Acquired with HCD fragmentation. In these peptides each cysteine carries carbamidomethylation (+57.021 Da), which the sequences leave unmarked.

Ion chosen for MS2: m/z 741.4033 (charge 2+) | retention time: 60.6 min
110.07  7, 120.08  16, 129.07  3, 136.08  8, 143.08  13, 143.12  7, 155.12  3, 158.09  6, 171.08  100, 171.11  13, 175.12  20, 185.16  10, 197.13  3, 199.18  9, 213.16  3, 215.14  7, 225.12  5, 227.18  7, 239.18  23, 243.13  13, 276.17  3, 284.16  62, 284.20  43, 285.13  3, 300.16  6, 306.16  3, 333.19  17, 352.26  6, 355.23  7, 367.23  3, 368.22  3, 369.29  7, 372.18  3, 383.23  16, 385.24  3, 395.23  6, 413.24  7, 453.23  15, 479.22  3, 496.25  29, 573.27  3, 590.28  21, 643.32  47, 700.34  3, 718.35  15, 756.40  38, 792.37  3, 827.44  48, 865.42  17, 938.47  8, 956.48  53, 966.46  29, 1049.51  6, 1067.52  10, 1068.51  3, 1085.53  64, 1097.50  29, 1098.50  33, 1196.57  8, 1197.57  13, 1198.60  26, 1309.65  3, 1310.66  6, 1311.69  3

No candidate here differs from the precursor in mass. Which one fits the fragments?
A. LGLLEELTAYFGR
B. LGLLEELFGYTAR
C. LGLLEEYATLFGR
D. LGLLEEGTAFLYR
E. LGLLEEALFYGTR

E; LGLLEEALFYGTR. How many b and y ions match? 8 for A, 8 for B, 8 for C, 8 for D and 13 for E.

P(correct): 99%
Labelled peaks:
1085.53: y9
956.48: y8
827.44: y7
643.32: y5
284.20: b3
756.40: y6
496.25: y4
1198.60: y10
175.12: y1
333.19: y3
120.08: Imm-F
243.13: int(LE)
171.11: b2
1067.52: y9-H2O
199.18: int(LL-CO)
938.47: y8-H2O
136.08: Imm-Y
227.18: int(LL)
215.14: int(LE-CO)
143.12: a2
413.24: int(GLLE)
158.09: y1-NH3
225.12: int(LE-H2O)
479.22: y4-NH3
276.17: y2
1311.69: y11
372.18: int(LEE)